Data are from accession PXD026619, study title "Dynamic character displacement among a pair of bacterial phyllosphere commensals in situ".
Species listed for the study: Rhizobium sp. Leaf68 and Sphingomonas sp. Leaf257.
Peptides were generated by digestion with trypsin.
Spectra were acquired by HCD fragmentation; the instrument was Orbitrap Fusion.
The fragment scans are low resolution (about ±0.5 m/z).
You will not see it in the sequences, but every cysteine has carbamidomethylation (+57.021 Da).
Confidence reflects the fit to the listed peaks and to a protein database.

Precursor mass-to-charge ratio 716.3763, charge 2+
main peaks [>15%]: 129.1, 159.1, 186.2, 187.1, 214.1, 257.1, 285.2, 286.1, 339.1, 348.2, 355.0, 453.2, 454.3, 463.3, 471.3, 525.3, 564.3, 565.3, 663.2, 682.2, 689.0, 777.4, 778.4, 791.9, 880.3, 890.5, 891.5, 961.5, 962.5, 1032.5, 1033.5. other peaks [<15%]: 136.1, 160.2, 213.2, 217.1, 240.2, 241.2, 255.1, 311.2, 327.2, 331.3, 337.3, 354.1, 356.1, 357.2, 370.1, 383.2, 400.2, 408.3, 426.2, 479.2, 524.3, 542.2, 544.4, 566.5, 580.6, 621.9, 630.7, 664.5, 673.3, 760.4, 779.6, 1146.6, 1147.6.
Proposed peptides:
* SVVNAAINVTDNSK, high, 99%
Precursor error: +1.1 ppm
Bonds covered: 10 of 13
Observed mass: 1430.738 Da
Order not fixed by the main ion series: S1-V2, N12-K14
Assigned peaks: 129.1 = y1-18 | 159.1 = a2 | 187.1 = b2 | 217.1 = y2-17 | 348.2 = y3 | 383.2 = b4-17 | 400.2 = b4 | 453.2 = b5-18 | 454.3 = b5-17 | 463.3 = y4 | 471.3 = b5 | 524.3 = b6-18 | 525.3 = b6-17 | 542.2 = b6 | 564.3 = y5 | 565.3 = y5 M+1 | 663.2 = y6 | 760.4 = y7-17 | 777.4 = y7 | 890.5 = y8 | 891.5 = y8 M+1 | 961.5 = y9 | 962.5 = y9 M+1 | 1032.5 = y10 | 1033.5 = y10 M+1 | 1146.6 = y11